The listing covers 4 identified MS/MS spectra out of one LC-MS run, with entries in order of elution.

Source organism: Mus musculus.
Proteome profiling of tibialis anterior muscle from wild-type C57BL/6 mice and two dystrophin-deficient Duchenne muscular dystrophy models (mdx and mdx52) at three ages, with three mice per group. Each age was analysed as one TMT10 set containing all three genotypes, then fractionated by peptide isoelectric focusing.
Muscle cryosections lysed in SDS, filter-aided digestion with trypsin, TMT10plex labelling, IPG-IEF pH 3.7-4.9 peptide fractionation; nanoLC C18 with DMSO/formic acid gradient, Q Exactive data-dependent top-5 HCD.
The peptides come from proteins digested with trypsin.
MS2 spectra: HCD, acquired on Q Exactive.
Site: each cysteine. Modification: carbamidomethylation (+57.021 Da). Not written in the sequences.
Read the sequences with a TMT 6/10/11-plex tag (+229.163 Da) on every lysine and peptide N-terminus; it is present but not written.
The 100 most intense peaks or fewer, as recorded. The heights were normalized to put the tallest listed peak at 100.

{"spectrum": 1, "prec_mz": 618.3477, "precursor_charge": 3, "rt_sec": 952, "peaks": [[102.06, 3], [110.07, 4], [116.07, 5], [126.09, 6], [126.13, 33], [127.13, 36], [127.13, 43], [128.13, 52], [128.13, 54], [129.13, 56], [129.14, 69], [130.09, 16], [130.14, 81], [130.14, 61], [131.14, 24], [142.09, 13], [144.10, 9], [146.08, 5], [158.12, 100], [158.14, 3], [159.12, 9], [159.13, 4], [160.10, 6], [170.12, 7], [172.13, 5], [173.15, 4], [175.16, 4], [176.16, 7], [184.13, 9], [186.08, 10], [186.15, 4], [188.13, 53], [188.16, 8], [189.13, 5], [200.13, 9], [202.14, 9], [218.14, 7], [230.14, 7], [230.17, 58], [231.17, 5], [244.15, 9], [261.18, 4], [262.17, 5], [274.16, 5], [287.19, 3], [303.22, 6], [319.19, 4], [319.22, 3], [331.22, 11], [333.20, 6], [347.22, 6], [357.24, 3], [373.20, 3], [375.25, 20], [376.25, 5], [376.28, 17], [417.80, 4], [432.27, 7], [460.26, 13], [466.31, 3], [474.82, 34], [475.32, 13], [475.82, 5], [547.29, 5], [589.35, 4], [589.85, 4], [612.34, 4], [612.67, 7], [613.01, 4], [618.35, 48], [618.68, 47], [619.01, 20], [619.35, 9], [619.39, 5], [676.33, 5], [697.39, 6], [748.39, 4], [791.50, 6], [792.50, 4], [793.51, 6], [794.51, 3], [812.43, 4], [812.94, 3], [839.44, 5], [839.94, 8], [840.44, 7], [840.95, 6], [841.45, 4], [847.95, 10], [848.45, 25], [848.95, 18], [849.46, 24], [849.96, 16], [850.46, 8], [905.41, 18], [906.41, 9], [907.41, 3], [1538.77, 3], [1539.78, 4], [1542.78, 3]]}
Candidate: TESENDNTKK [almost certain, 99%]
Modifications: only the fixed ones
Protein's organism: Mus musculus
Precursor neutral mass: 1852.021 Da
Order not fixed by the main ion series: N5-D6, T8-K9
Ions assigned: 102.06 is Imm-E; 126.13 is reporter; 127.13 is reporter; 127.13 is reporter; 128.13 is reporter; 128.13 is reporter; 129.13 is reporter; 129.14 is reporter; 130.14 is reporter; 130.14 is reporter; 131.14 is reporter; 230.17 is cleaved tag; 231.17 is cleaved tag iso1; 303.22 is a1; 331.22 is b1; 376.28 is y1; 417.80 is y3++; 432.27 is a2; 460.26 is b2; 466.31 is y4-NH3++; 474.82 is y4++; 475.32 is y4++ iso1; 475.82 is y4++ iso2; 547.29 is b3; 589.35 is y6++; 589.85 is y6++ iso1; 612.34 is parent-H2O+++; 612.67 is parent-NH3+++; 613.01 is parent-NH3+++ iso1; 618.35 is parent+++; 618.68 is parent+++ iso1; 619.01 is parent+++ iso2; 619.35 is parent+++ iso3; 676.33 is b4; 697.39 is y8++; 905.41 is b6; 906.41 is b6 iso1; 907.41 is b6 iso2

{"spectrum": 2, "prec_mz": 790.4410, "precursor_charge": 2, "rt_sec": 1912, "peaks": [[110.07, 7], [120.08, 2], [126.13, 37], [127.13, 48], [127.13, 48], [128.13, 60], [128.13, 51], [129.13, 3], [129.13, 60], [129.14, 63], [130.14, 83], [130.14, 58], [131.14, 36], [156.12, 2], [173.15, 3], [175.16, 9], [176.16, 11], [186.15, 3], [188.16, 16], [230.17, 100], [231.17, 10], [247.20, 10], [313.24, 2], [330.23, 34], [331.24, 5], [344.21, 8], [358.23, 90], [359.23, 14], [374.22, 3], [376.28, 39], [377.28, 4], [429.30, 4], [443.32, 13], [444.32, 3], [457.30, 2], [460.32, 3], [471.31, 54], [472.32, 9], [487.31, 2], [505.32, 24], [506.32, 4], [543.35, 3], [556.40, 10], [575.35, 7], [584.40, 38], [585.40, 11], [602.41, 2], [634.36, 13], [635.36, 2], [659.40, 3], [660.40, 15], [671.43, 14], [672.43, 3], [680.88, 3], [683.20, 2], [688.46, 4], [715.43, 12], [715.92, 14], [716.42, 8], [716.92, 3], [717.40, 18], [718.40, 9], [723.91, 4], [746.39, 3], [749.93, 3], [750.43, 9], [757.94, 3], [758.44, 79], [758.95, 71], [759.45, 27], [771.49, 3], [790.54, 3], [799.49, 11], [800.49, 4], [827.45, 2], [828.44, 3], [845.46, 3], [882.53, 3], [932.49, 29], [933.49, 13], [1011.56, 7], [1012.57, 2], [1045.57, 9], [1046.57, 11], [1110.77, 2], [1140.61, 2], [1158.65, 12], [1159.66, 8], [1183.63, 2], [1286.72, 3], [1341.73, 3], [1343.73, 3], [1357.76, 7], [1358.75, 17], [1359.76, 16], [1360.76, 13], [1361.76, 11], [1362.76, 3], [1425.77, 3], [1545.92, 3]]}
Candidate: QLLSQM(+15.99)EEK [almost certain, 99%]
Modifications: oxidation on M6
Protein's organism: Mus musculus
Precursor neutral mass: 1578.867 Da
Order not fixed by the main ion series: none
Ions assigned: 126.13 is reporter; 127.13 is reporter; 127.13 is reporter; 128.13 is reporter; 128.13 is reporter; 129.13 is reporter; 129.13 is reporter; 129.14 is reporter; 130.14 is reporter; 130.14 is reporter; 131.14 is reporter; 230.17 is cleaved tag; 231.17 is cleaved tag iso1; 330.23 is a1; 331.24 is a1 iso1; 358.23 is b1; 359.23 is b1 iso1; 376.28 is y1; 377.28 is y1 iso1; 443.32 is a2; 444.32 is a2 iso1; 471.31 is b2; 472.32 is b2 iso1; 487.31 is y2-H2O; 505.32 is y2; 506.32 is y2 iso1; 556.40 is a3; 584.40 is b3; 585.40 is b3 iso1; 634.36 is y3; 671.43 is b4; 672.43 is b4 iso1; 717.40 is y4-CH4SO; 718.40 is y4-CH4SO iso1; 758.44 is parent-CH4SO++; 758.95 is parent-CH4SO++ iso1; 759.45 is parent-CH4SO++ iso2; 771.49 is a5; 799.49 is b5; 800.49 is b5 iso1; 845.46 is y5-CH4SO; 882.53 is b6-CH4SO; 932.49 is y6-CH4SO; 933.49 is y6-CH4SO iso1; 1011.56 is b7-CH4SO; 1012.57 is b7-CH4SO iso1; 1045.57 is y7-CH4SO; 1046.57 is y7-CH4SO iso1; 1140.61 is b8-CH4SO; 1158.65 is y8-CH4SO; 1159.66 is y8-CH4SO iso1

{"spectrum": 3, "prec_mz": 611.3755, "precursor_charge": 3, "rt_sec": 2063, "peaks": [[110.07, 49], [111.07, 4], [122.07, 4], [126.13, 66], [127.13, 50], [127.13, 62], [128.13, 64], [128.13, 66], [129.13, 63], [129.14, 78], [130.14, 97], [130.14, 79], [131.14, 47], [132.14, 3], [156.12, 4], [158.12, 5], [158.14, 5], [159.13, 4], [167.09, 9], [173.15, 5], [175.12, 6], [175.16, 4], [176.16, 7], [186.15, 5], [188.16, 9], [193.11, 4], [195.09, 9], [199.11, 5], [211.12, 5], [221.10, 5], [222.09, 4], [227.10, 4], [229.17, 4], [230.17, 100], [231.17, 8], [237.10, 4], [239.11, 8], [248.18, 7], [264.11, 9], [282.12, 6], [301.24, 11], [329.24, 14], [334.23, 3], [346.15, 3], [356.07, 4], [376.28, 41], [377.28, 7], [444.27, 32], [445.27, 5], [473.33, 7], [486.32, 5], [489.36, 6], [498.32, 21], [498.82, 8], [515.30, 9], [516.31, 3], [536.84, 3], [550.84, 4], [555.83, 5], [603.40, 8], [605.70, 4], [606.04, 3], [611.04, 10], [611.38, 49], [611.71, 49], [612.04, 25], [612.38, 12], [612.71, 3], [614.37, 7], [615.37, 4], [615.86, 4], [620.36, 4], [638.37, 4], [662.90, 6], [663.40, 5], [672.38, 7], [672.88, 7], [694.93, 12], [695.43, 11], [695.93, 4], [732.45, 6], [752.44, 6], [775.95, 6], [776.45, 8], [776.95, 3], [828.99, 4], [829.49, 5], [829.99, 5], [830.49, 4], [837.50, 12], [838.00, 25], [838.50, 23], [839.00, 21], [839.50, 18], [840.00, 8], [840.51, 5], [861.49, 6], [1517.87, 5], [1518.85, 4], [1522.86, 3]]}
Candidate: VDAVKEENLK [almost certain, 99%]
Modifications: only the fixed ones
Protein's organism: Mus musculus
Precursor neutral mass: 1831.105 Da
Order not fixed by the main ion series: none
Ions assigned: 126.13 is reporter; 127.13 is reporter; 127.13 is reporter; 128.13 is reporter; 128.13 is reporter; 129.13 is reporter; 129.14 is reporter; 130.14 is reporter; 130.14 is reporter; 131.14 is reporter; 132.14 is reporter iso1; 230.17 is cleaved tag; 231.17 is cleaved tag iso1; 301.24 is a1; 329.24 is b1; 376.28 is y1; 377.28 is y1 iso1; 444.27 is b2; 445.27 is b2 iso1; 486.32 is b5++; 489.36 is y2; 515.30 is b3; 516.31 is b3 iso1; 550.84 is b6++; 603.40 is y3; 605.70 is parent-NH3+++; 606.04 is parent-NH3+++ iso1; 611.38 is parent+++; 611.71 is parent+++ iso1; 612.04 is parent+++ iso2; 612.38 is parent+++ iso3; 614.37 is b4; 672.38 is b8++; 672.88 is b8++ iso1; 694.93 is y8++; 695.43 is y8++ iso1; 695.93 is y8++ iso2; 732.45 is y4; 752.44 is y9++; 861.49 is y5

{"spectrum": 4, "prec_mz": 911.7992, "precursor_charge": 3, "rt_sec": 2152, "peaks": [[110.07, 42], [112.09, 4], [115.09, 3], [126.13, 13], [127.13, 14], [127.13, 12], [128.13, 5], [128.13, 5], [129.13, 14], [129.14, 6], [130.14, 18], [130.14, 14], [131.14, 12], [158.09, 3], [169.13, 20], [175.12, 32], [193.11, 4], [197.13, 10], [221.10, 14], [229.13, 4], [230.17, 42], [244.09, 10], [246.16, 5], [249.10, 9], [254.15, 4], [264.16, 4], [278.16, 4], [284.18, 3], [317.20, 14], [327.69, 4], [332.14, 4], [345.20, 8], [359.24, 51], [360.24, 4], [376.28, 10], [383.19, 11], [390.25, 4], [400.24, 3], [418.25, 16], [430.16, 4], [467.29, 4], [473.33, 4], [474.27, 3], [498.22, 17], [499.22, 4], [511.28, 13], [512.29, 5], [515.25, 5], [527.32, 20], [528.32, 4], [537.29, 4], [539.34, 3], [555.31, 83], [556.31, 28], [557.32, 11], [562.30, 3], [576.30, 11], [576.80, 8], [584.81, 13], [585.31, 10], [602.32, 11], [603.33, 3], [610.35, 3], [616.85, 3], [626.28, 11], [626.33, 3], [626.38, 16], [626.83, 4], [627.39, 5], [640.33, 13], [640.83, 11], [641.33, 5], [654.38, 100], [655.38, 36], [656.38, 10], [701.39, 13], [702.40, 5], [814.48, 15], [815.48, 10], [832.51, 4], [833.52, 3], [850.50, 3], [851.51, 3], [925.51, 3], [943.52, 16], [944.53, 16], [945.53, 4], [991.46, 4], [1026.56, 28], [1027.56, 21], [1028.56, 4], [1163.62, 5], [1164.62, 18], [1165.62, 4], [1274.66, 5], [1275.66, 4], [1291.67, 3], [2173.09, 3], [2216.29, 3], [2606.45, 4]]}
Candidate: STHVPVGEDQVQHM(+15.99)ELVQDLAR [almost certain, 99%]
Modifications: oxidation on M14
Protein's organism: Mus musculus
Precursor neutral mass: 2732.376 Da
Order not fixed by the main ion series: P5-V6, G7-D9, V11-M14
Ions assigned: 110.07 is Imm-H; 112.09 is Imm-R-NH3; 126.13 is reporter; 127.13 is reporter; 127.13 is reporter; 128.13 is reporter; 128.13 is reporter; 129.13 is reporter; 129.14 is reporter; 130.14 is reporter; 130.14 is reporter; 131.14 is reporter; 158.09 is y1-NH3; 169.13 is internal VP-CO; 175.12 is y1; 197.13 is internal VP; 229.13 is y2-NH3; 230.17 is cleaved tag; 244.09 is internal DQ; 246.16 is y2; 254.15 is internal PVG; 278.16 is b3++; 317.20 is b1; 327.69 is b4++; 359.24 is y3; 360.24 is y3 iso1; 383.19 is internal PVGE; 390.25 is a2; 400.24 is b2-H2O; 418.25 is b2; 430.16 is internal GEDQ; 474.27 is y4; 498.22 is internal PVGED; 499.22 is internal PVGED iso1; 527.32 is a3; 528.32 is a3 iso1; 537.29 is b3-H2O; 555.31 is b3; 556.31 is b3 iso1; 557.32 is b3 iso2; 576.30 is b9++; 576.80 is b9++ iso1; 602.32 is y5; 603.33 is y5 iso1; 626.28 is internal PVGEDQ; 626.38 is a4; 627.39 is a4 iso1; 640.33 is b10++; 640.83 is b10++ iso1; 641.33 is b10++ iso2; 654.38 is b4; 655.38 is b4 iso1; 656.38 is b4 iso2; 701.39 is y6; 702.40 is y6 iso1; 814.48 is y7; 815.48 is y7 iso1; 850.50 is b6; 851.51 is b6 iso1; 925.51 is y8-H2O; 943.52 is y8; 944.53 is y8 iso1; 945.53 is y8 iso2; 1026.56 is y9-CH4SO; 1027.56 is y9-CH4SO iso1; 1028.56 is y9-CH4SO iso2; 1163.62 is y10-CH4SO; 1291.67 is y11-CH4SO